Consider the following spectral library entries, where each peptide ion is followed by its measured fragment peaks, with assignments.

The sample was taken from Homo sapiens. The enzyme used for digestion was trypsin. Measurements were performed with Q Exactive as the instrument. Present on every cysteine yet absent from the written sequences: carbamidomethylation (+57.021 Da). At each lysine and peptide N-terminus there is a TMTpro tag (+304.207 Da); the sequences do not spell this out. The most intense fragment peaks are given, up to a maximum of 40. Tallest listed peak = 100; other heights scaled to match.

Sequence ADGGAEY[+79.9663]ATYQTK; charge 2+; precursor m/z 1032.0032
376.2502|10 "b1"
491.2739|36 "b2"
548.2983|4 "b3"
552.3683|18 "y2"
605.3202|5 "b4"
663.3972|3 "y3-NH3"
676.3570|8 "b5"
680.4244|16 "y3"
805.3991|12 "b6"
843.4875|14 "y4"
944.5350|14 "y5"
983.0112|82 "prec-H3PO4 2+"
992.0172|68
1009.4874|7
1015.5742|10 "y6"
1022.9936|93 "prec-H2O 2+"
1048.4290|12 "b7"
1119.4652|14 "b8"
1202.5020|10 "b9-H2O"
1220.5106|8 "b9"
1258.6008|11 "y7"
1365.5630|11 "b10-H2O"
1383.5745|11 "b10"
1511.6331|22 "b11"
1572.7220|58 "y11"
1594.6689|12 "b12-H2O"
1687.7491|14 "y12"
1809.8931|27
1889.8588|23
1901.8568|68
1907.8722|100
Estimated probability: 99%

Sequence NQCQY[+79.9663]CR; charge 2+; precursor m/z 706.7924
547.3157|3 "b2"
657.8028|29 "prec-H3PO4 2+"
661.2880|4
666.8083|74
674.3242|4
674.6603|4
697.7800|28 "prec-H2O 2+"
835.4036|5 "b4"
977.3012|4 "y6-NH3"
1078.4340|5 "b5"
1155.4615|7
1158.4720|16
1173.4746|14
1175.4841|26
1183.4095|8
1220.4088|6
1235.4218|12
1238.4291|31
1255.4504|100
1282.4415|7
Estimated probability: 98%